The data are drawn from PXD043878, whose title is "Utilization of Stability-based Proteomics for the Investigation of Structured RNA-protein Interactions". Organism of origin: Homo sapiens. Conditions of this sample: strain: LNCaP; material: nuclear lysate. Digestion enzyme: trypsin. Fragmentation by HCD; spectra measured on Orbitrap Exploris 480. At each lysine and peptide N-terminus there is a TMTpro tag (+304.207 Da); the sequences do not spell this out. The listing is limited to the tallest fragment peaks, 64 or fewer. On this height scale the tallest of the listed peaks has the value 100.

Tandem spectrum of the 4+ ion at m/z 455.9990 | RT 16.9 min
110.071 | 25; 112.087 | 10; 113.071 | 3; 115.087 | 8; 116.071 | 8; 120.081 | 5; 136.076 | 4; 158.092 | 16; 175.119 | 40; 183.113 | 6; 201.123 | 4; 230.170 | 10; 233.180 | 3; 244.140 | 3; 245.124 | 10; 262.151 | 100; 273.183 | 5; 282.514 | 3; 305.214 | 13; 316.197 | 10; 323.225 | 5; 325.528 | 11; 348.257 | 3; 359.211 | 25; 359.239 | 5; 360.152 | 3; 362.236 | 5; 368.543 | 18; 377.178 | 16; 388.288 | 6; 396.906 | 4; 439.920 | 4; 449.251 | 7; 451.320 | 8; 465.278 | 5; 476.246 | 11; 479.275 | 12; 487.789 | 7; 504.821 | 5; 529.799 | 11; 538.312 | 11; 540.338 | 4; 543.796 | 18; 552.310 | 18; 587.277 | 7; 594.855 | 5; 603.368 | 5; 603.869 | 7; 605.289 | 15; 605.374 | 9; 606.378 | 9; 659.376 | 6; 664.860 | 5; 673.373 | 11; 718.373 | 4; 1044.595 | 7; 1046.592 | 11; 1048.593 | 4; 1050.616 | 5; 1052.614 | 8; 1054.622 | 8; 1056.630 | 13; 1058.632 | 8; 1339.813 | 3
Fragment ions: y2+ (262.151); y1+ (175.119); b6-NH3++ (543.796); b6+++ (368.543); b6++ (552.310); y1-NH3+ (158.092); y3+ (377.178); y5+ (605.289); cleaved tag (305.214); b5-NH3++ (479.275); b5+++ (325.528); b8++ (673.373); y4+ (476.246); y2-NH3+ (245.124); imm R-NH3 (112.087); b8+++ (449.251); b5++ (487.789); y5-H2O+ (587.277); b8-NH3++ (664.860); y6+ (718.373); b4+++ (282.514); y3-NH3+ (360.152); y2-H2O+ (244.140)
Putative peptide: RVREEEIEVDSR
Posterior probability: 0.99
PTMs: only the fixed ones; Monoisotopic mass: 1819.9713 Da; Precursor error: -2.4 ppm; Backbone bonds with an ion: 8 of 11; Neutral mass: 1819.967 Da; Residues the ladder does not order: R1-E4